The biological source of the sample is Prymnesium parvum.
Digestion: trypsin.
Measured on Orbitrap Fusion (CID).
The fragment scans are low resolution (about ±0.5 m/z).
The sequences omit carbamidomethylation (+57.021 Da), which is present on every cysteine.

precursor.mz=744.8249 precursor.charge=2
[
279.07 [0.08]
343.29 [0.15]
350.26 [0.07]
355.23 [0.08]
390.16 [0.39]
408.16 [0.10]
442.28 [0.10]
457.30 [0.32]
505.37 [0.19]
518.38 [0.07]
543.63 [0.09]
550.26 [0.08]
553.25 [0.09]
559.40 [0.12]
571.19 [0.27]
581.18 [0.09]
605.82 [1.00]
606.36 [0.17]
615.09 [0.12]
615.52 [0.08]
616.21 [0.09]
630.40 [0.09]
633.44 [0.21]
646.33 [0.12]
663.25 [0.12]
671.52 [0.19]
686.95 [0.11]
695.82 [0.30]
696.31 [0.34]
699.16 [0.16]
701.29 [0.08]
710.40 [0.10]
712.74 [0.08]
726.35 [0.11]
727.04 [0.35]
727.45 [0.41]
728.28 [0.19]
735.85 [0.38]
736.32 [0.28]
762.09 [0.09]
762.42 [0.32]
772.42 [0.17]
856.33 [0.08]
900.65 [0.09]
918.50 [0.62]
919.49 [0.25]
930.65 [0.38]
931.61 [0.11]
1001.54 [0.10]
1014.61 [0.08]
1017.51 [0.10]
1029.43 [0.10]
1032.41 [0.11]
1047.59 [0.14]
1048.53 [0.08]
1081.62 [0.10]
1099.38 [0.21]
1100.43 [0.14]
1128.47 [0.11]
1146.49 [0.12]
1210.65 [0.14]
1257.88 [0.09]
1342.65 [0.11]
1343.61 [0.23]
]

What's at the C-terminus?
K, lysine.

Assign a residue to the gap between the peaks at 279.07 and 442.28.
Delta = 163.21; match: tyrosine (Y) (residue mass 163.06).

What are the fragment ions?
279.07: b2; 390.16: y4; 442.28: b3; 505.37: y5; 553.25: b4-H2O; 571.19: b4; 605.82: y11(2+); 615.52: y6-H2O; 633.44: y6; 727.45: b6; 728.28: b6+i; 735.85: precursor-H2O(2+); 762.42: y7; 856.33: b7; 918.50: y9; 919.49: y9+i; 1047.59: y10; 1048.53: y10+i; 1081.62: b9-H2O; 1099.38: b9; 1100.43: b9+i; 1210.65: y11; 1342.65: b12

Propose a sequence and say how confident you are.
YDYEGVEKDGADK, probability 0.99

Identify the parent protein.
phosphoglucomutase (alpha-D-glucose-1,6-bisphosphate-dependent) (AB1Y20_004914, A0AB34J0L0), residues 477 to 489.

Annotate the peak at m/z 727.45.
You are looking at b6 at m/z 727.45, which corresponds to the first 6 residues (YDYEGV), charge 1+.

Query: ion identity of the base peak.
That's y11(2+) at m/z 605.82, in other words the last 11 residues (YEGVEKDGADK), charge 2+.

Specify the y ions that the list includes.
y4, y5, y6, y7, y9, y10 and y11.